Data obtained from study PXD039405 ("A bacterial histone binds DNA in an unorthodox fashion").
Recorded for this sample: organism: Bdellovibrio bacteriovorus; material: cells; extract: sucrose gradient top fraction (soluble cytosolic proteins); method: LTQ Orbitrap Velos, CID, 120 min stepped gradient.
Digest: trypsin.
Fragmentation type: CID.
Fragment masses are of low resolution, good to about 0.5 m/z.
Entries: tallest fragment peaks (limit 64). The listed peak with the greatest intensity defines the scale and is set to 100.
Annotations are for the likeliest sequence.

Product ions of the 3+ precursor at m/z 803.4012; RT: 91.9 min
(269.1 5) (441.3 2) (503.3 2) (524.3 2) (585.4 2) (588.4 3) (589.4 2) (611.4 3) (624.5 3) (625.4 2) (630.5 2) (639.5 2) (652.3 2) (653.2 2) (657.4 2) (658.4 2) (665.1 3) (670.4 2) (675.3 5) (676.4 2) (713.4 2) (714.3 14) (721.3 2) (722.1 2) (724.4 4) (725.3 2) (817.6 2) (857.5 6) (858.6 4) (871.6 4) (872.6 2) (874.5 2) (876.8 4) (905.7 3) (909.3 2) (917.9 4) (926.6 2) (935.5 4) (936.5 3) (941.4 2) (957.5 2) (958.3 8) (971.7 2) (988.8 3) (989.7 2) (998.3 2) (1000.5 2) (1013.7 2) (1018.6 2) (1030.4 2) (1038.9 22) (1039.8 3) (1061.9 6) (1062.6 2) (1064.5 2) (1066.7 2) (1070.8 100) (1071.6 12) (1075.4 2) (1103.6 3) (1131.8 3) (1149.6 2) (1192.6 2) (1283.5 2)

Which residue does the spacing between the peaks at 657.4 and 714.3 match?
Gap 56.9: glycine (G), residue mass 57.0.

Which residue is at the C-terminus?
Lysine (K)

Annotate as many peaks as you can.
  1070.8 y19++
  714.3 b6
  958.3 y17++
  857.5 y8
  269.1 b2
  858.6 y8 iso1
  876.8 y16++
  1131.8 b20++
  657.4 b5
  926.6 b8

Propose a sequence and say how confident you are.
MHPQYGLVIM(ox)NNHPNISDAIK (confident)

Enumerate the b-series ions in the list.
b2, b5, b6, b8 and b20.

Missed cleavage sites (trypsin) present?
No missed sites.